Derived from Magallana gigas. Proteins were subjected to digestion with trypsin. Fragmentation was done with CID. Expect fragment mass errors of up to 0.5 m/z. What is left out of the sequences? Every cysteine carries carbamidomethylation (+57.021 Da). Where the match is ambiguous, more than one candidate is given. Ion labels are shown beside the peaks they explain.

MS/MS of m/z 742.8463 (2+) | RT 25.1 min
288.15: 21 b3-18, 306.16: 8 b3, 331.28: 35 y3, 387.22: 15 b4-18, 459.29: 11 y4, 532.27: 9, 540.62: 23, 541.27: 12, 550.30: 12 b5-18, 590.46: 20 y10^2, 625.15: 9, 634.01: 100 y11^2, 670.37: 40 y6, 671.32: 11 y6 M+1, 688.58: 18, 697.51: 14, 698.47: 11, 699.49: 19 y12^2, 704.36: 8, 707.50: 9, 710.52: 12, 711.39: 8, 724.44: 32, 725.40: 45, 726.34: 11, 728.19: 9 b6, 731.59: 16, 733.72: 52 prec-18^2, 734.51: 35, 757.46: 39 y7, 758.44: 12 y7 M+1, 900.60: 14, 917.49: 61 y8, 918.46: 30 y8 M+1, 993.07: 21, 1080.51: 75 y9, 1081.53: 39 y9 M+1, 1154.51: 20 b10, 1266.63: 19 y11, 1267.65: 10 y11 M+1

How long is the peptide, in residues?
Length: 13 residues.

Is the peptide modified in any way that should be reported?
None to report.

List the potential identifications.
SMSVYCSPNKPSK
Assignment confidence: confident, 99%

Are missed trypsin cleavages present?
None were missed.

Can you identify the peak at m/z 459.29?
The ion at m/z 459.29 is y4, corresponding to the last 4 residues (KPSK), charge 1+.

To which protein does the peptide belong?
Calcium-transporting ATPase (A0A8W8KGA5), residues 493 to 505; the same sequence is also encoded elsewhere (other genes: 4).